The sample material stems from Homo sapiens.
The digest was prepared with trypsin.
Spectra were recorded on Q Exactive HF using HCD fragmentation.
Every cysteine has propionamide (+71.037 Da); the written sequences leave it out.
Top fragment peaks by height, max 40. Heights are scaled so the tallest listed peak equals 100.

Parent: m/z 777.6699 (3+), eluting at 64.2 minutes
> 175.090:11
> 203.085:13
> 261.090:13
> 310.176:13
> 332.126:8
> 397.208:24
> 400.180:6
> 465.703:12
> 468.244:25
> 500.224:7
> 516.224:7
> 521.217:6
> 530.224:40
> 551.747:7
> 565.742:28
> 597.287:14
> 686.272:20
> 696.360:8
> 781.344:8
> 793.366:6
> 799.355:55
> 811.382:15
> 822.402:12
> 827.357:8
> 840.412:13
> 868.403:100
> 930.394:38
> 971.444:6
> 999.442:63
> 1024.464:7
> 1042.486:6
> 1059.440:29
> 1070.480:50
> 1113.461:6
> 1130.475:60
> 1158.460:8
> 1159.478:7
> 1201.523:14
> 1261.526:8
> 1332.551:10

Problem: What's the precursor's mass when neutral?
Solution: Multiplying (m/z − 1.00728) by 3 gives a neutral mass of 2329.988 Da.

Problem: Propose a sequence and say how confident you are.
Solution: ASSHSTDLMEAMAMGS(fo)VEASYK (90%)

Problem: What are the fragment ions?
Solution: int AM-CO = 175.090, int AM = 203.085, int ME = 261.090, y2 = 310.176, int MEA = 332.126, y3 = 397.208, b8 2+ = 400.180, b9 2+ = 465.703, y4 = 468.244, y9 2+ = 500.224, b10-H2O 2+ = 521.217, b10 2+ = 530.224, b11 2+ = 565.742, y5 = 597.287, b7 = 686.272, y6 = 696.360, b8-H2O = 781.344, y7-H2O = 793.366, b8 = 799.355, y7 = 811.382, y8 = 868.403, b9 = 930.394, y9 = 999.442, b10 = 1059.440, y10 = 1070.480, b11 = 1130.475, y11 = 1201.523, b12 = 1261.526, b13 = 1332.551